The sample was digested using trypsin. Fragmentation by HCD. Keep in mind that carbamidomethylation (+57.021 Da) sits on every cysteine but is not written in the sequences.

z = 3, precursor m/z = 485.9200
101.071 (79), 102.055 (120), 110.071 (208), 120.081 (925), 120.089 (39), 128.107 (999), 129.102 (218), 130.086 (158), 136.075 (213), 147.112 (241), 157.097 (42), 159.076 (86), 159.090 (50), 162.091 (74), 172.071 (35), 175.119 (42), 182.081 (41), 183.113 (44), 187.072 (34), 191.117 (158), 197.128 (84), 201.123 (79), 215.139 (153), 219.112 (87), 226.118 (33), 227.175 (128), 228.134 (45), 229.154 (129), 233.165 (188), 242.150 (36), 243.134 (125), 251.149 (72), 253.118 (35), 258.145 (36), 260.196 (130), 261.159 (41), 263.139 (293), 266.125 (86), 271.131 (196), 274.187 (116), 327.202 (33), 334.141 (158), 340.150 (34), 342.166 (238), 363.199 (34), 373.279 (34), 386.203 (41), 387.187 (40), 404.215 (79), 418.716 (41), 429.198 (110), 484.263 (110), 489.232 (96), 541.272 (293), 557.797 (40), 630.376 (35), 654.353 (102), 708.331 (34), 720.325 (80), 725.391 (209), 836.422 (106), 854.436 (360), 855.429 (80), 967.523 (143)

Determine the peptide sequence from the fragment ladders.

The precursor is at m/z 485.9200, its charge is 3+, and its neutral mass is 1454.738 Da.

Here is the y series, read from the C-terminus and starting from water plus a proton (19.018):
y1 147.112: +128.094 = K
y3 404.215: +257.103 = a gap that fits A + W, or C(+57.02) + P, or E + Q (order open)
y4 541.272: +137.057 = H
y5 654.353: +113.081 = L/I
y6 725.391: +71.038 = A
y7 854.436: +129.045 = E
y8 967.523: +113.087 = L/I
Interval from the last y ion to the full peptide (MH+): 488.22 = an unread stretch

We read the b series from the N-terminus, starting from a proton (1.007):
b? 271.131: +270.124 = an unread stretch
b? 342.166: +71.035 = A
b? 489.232: +147.066 = F

From these steps alone: <270.124>AFLEALH<257.103>K. Any L could be I.

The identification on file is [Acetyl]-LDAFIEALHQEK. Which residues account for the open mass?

[Acetyl]-LD accounts for the 270.124 gap (calc. 270.122).
QE accounts for the 257.103 gap (calc. 257.101).
Total: 1454.741 Da calculated, 1454.738 Da from the precursor.

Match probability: 99%
Interpreted peaks:
- 101.071: Q immonium
- 102.055: E immonium
- 110.071: H immonium
- 120.081: F immonium
- 128.107: a1
- 129.102: y1-H2O
- 130.086: y1-NH3
- 147.112: y1
- 159.076: internal DA-CO
- 187.072: internal DA
- 191.117: internal AF-CO
- 219.112: internal AF
- 233.165: internal FI-CO
- 243.134: a2
- 251.149: internal LH
- 253.118: b2-H2O
- 258.145: y2-H2O
- 261.159: internal FI
- 266.125: internal HQ
- 271.131: b2
- 334.141: internal DAF
- 342.166: b3
- 363.199: y6^2+
- 386.203: y3-H2O
- 387.187: y3-NH3
- 404.215: y3
- 418.716: y7-H2O^2+
- 484.263: y8^2+
- 489.232: b4
- 541.272: y4
- 557.797: y9^2+
- 654.353: y5
- 725.391: y6
- 836.422: y7-H2O
- 854.436: y7
- 967.523: y8